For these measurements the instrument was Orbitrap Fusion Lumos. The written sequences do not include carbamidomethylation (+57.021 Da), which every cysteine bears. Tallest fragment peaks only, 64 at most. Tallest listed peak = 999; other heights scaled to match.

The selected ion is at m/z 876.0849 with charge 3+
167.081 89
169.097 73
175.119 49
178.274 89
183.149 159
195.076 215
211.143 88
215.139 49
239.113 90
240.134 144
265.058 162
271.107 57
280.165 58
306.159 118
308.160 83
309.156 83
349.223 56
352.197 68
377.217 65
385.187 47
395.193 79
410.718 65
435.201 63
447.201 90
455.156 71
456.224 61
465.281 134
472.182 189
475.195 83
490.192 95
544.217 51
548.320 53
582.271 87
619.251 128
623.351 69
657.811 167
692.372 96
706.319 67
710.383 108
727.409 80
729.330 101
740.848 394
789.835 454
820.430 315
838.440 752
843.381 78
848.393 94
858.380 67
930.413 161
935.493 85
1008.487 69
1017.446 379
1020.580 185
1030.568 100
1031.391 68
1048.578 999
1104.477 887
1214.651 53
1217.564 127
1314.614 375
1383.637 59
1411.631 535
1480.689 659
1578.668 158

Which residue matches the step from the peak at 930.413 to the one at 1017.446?
Measured gap 87.033 versus residue mass 87.032: a match to serine (S).

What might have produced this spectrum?
1. HTIITGSQPLPS(+79.97)PISSSNFFEMR 99%

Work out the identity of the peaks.
1048.578,b10
1104.477,y9
838.440,b8
1480.689,y13-H3PO4
789.835,y13^2
740.848,y13-H3PO4^2
1017.446,y8
1314.614,y11
820.430,b8-H2O
1020.580,a10
657.811,y11^2
265.058,internal PS(+79.97)
930.413,y7
183.149,internal PL-CO
1578.668,y13
465.281,b4
1217.564,y10
306.159,y2
710.383,b7
1030.568,b10-H2O
692.372,b7-H2O
239.113,b2
211.143,internal PL
582.271,y4
935.493,b9
475.195,internal PLPS(+79.97)
843.381,y6
623.351,b6
352.197,b3
410.718,b8-H2O^2
435.201,y3
1383.637,y12-H3PO4
1214.651,b12-H3PO4
548.320,b5-H2O
175.119,y1
215.139,internal TI